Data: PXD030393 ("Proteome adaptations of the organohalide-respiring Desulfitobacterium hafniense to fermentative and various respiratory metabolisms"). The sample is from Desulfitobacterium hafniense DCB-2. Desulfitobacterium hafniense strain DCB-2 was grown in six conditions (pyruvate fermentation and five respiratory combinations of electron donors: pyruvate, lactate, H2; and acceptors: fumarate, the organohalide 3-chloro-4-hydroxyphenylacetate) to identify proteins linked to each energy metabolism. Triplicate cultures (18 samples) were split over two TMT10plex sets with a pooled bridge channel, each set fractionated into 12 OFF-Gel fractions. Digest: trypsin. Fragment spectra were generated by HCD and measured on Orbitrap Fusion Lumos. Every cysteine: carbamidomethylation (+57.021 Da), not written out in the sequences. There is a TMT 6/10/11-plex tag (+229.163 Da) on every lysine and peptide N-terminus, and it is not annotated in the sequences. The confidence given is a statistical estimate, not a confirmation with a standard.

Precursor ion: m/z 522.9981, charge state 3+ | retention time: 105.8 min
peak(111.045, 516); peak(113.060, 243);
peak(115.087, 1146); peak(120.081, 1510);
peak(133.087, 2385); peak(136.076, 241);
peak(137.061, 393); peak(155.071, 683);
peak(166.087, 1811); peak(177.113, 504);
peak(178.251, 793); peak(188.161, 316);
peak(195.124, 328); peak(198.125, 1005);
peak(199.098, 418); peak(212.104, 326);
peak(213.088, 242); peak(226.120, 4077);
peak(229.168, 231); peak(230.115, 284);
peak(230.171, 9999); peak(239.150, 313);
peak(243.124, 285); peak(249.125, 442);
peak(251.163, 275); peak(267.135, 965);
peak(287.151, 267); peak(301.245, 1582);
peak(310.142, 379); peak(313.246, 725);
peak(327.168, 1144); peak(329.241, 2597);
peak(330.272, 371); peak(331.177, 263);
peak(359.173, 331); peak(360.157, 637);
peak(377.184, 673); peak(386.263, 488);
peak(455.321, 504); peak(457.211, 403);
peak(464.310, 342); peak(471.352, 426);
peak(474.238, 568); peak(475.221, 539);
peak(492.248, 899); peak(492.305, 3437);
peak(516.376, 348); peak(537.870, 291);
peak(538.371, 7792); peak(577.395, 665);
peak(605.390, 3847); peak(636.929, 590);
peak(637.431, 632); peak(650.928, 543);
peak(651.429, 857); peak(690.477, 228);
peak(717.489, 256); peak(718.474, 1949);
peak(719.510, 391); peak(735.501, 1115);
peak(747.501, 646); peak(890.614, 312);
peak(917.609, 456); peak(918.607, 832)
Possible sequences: {"VYLLKPQTF": "99%"}
Monoisotopic mass: 1565.9587 Da; Error: +8.8 ppm; Bonds covered: 7 of 8; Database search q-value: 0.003; Protein's organism: Desulfitobacterium hafniense; Termini: one end was not made by the enzyme
Ion assignments: 120.081 is Imm-F | 136.076 is Imm-Y | 166.087 is y1+ | 198.125 is internal PQ-CO | 212.104 is internal QT-H2O | 226.120 is internal PQ | 230.115 is internal QT | 230.171 is whole tag | 249.125 is y2-H2O+ | 267.135 is y2+ | 301.245 is a1+ | 327.168 is internal PQT | 329.241 is b1+ | 377.184 is y3-H2O+ | 455.321 is internal KP | 464.310 is a2+ | 471.352 is internal LK | 474.238 is y4-H2O+ | 475.221 is y4-NH3+ | 492.248 is y4+ | 492.305 is b2+ | 538.371 is b5++ | 577.395 is a3+ | 605.390 is b3+ | 650.928 is b7++ | 651.429 is b7++ isotope | 690.477 is a4+ | 718.474 is b4+ | 747.501 is internal YLLK